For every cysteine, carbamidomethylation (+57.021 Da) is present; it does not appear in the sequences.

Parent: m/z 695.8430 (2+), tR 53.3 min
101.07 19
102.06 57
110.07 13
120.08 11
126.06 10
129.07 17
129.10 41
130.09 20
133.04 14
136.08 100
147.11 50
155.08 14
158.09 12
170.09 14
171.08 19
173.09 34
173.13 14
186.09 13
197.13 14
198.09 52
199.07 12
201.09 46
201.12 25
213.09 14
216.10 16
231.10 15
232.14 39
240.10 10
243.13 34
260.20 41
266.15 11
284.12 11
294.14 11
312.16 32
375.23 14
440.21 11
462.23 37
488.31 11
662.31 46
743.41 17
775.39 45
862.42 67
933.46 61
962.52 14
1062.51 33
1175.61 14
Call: QSLEASLAETEGR
Assignment confidence: firm, 99%
PTMs: none
Error: -1.5 ppm
Protein: Keratin, type I cytoskeletal 10 (KRT10, P13645)
Location: 387-399
Measured neutral mass: 1389.671 Da
Order not shown by the fragments: Q1-S2, A8-E9, T10-E11, G12-R13
Identified fragments:
- 862.42: y8
- 933.46: y9
- 102.06: imm. E
- 198.09: b2-18
- 662.31: y6
- 201.09: int EA
- 775.39: y7
- 232.14: y2
- 462.23: y4
- 243.13: int LE
- 173.09: int EA-28
- 1062.51: y10
- 312.16: b3-17
- 201.12: int SL
- 101.07: a1
- 216.10: b2
- 231.10: int ET
- 173.13: int SL-28
- 213.09: int ET-18
- 199.07: b2-17
- 158.09: y1-17
- 440.21: b4-18

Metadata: The material is from Homo sapiens. The sample: material: skin, inner arm (sun-protected). Enzyme used for proteolysis: trypsin. The instrument in this experiment was LTQ Orbitrap Velos.